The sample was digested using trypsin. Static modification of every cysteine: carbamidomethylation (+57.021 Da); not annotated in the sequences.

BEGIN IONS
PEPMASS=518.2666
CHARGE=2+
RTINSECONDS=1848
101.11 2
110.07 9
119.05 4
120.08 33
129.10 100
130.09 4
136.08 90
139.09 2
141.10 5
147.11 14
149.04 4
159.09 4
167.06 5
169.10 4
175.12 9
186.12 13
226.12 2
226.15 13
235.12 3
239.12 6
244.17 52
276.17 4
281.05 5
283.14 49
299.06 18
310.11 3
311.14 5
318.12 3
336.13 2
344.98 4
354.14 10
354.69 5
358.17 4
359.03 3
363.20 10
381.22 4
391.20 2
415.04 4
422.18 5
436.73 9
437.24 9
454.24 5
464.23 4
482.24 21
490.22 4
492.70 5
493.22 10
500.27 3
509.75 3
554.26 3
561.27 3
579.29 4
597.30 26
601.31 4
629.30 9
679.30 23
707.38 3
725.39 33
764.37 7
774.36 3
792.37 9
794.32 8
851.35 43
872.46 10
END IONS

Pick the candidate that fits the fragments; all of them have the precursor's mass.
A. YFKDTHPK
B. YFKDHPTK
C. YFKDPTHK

Answer: A
The b and y ion matches total 11 for A, 8 for B and 8 for C.

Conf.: firm
Peak annotations:
147.11 y1
244.17 y2
381.22 y3
597.30 y5
725.39 y6
363.20 y6(2+)
872.46 y7
436.73 y7(2+)
311.14 b2
554.26 b4
792.37 b6
129.10 y1-H2O
130.09 y1-NH3
226.15 y2-H2O
579.29 y5-H2O
707.38 y6-H2O
354.69 y6-NH3(2+)
774.36 b6-H2O
283.14 a2
764.37 a6
509.75 precursor-NH3(2+)
235.12 internal-HP
276.17 internal-FK
336.13 internal-DTH-H2O
354.14 internal-DTH
391.20 internal-FKD
482.24 internal-KDTH
101.11 Imm-K
110.07 Imm-H
120.08 Imm-F
136.08 Imm-Y
437.24 y7(2+) isotope